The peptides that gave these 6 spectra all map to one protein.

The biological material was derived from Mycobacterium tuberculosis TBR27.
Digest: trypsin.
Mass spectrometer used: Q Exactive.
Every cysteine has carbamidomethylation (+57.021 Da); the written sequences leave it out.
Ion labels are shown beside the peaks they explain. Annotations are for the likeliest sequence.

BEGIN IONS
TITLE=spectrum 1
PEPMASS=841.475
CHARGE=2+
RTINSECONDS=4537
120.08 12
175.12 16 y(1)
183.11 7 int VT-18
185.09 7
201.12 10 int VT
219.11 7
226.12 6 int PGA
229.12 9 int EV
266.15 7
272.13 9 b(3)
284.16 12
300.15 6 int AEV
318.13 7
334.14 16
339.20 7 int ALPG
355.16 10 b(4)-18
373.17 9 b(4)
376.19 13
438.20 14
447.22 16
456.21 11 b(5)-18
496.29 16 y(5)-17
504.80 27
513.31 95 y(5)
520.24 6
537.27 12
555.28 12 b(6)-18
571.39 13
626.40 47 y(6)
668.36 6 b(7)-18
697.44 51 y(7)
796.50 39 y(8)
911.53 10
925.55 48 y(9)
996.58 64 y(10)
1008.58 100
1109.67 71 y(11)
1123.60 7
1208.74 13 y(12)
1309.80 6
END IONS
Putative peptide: GDVTTVLAEVALPGAIR (confidence 99%)

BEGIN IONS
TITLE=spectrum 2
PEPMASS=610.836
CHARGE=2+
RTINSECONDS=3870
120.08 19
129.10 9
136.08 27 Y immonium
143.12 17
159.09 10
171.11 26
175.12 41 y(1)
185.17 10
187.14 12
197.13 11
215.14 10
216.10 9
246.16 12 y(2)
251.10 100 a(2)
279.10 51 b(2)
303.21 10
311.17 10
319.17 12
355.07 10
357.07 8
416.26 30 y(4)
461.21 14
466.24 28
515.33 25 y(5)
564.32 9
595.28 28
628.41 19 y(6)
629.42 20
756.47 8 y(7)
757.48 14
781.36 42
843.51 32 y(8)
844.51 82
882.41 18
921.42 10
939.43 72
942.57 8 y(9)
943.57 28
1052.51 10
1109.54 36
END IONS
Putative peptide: DYVSQLVGIAR (confidence 99%)

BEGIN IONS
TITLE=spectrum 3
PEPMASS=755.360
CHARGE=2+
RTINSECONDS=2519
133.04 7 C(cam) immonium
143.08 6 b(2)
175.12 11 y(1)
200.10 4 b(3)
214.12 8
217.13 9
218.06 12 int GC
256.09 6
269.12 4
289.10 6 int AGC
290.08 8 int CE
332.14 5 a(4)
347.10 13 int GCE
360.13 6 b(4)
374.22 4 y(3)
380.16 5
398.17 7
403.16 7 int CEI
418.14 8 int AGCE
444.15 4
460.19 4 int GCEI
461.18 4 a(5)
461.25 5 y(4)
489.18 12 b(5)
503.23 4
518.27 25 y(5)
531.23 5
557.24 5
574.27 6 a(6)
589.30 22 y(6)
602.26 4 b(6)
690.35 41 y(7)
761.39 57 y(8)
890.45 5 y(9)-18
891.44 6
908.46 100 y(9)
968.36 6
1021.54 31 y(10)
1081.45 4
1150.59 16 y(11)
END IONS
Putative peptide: AAGCEIFATAGSAQR (confidence 99%)

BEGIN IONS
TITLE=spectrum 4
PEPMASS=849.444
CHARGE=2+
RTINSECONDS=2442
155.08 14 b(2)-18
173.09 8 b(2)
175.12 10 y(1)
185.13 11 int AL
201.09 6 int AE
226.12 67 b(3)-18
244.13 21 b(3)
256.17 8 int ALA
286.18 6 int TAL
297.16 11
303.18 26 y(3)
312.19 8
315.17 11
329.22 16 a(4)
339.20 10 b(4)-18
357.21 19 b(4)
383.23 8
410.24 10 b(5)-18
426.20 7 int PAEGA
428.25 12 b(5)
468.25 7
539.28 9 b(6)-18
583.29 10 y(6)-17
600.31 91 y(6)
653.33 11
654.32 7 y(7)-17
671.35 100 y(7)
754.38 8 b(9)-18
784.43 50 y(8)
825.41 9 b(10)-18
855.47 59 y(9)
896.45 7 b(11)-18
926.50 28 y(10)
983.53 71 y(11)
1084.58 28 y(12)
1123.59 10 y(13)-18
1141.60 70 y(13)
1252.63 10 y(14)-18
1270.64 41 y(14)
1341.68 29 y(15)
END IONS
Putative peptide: ATALAEGTGAAIAPAEGAR (confidence 99%)

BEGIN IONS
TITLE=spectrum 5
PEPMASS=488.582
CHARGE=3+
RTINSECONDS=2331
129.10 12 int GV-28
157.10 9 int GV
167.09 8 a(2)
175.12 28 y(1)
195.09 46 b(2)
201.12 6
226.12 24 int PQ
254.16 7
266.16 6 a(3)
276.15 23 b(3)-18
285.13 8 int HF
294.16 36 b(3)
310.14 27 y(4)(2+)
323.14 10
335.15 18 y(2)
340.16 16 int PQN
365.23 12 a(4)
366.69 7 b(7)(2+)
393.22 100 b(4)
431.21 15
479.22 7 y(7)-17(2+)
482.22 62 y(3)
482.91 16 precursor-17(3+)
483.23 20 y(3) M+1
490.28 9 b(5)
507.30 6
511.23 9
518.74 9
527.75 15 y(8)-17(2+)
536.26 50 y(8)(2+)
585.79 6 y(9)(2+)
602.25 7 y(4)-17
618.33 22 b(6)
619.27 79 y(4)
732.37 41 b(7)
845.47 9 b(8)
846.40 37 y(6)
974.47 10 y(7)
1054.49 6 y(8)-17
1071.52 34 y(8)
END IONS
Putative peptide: HGVVPQNLHFCR (confidence 99%)

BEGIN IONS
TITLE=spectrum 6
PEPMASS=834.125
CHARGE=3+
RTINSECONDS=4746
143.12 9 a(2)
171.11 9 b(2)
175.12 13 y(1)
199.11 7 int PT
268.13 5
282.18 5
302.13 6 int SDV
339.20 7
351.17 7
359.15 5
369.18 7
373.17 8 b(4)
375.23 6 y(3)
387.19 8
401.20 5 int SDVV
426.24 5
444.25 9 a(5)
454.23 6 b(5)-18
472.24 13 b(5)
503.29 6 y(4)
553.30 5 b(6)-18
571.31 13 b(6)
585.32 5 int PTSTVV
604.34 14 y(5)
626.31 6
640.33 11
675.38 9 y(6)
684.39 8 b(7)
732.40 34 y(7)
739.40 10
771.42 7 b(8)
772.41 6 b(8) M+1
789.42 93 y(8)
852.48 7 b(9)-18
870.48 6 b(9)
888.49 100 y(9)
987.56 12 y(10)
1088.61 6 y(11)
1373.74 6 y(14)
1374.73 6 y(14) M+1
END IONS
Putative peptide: GISDVVLSVVASPTSTVVGGATQSIR (confidence 99%)

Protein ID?
Mycolipanoate synthase (msl3, A0A089QRB9).